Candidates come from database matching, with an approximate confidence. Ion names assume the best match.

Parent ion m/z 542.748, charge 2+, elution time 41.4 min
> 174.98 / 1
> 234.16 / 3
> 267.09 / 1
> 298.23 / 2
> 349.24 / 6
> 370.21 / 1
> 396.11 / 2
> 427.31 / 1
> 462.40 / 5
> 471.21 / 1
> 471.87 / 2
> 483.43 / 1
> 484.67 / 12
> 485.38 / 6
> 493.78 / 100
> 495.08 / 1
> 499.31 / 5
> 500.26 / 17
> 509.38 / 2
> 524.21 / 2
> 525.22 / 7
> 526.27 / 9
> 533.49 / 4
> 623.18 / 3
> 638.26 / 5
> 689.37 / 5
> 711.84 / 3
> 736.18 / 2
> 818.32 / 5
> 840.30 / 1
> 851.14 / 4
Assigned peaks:
y2	234.16
y3	349.24
y4	462.40
y6	689.37
y7	818.32
b5	623.18
b6	736.18
b3-98	298.23
b5-98	525.22
b6-98	638.26
b8-98	840.30
parent-98^2	493.78
Top hit: S[+79.9663]VENLLDSK
Confidence: 99%
Close rivals: none found
PTMs: phosphorylation on S1; Formula: C42H74N11O20P; Explained intensity: 66%; Cleavages seen: 5 of 8; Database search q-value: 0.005; Species: Mus musculus

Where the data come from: The sample material stems from Mus musculus. Part of a tissue atlas of mouse protein expression and phosphorylation across nine tissues. These runs hold brain protein expression profiled by GeLC-MS, with 12 gel slices, and testis phosphoproteome profiled by SCX fractionation and IMAC enrichment, with 12 fractions each injected twice. Conditions of this sample: run type: fraction series; material: testis; extract: phosphopeptides, SCX-IMAC enrichment; fraction: 4. The peptides result from digestion with trypsin. Instrument: LTQ Orbitrap (fragmentation by CID). Fragments were measured at unit resolution, so match them within 0.5 m/z.